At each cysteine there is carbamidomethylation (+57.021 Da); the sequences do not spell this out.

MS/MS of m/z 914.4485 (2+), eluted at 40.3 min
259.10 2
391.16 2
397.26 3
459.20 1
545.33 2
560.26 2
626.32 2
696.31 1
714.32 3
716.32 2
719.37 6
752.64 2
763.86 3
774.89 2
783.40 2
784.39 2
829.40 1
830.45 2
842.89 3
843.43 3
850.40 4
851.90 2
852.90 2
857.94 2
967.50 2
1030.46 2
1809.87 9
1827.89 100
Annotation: y3+ (397.26) | y7+ (830.45) | y8+ (967.50) | y10++ (626.32) | y12++ (719.37) | y13++ (783.40) | b3+ (391.16) | b6+ (714.32) | b12++ (716.32) | y13-NH3++ (774.89) | b6-H2O+ (696.31) | b13-H2O++ (763.86) | p+ (1827.89)
First choice: DFQSVHFHGQTFLHK
ID confidence: firm
Monoisotopic mass: 1826.8853 Da
Explained intensity: 77%
Bonds covered: 7 of 14
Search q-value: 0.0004
Residues whose order the peaks leave open: D1-F2, S4-V5, G9-F12, L13-K15

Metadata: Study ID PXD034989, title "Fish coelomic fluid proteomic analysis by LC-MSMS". Enzymatic digestion was performed using trypsin. These spectra were measured on timsTOF Pro.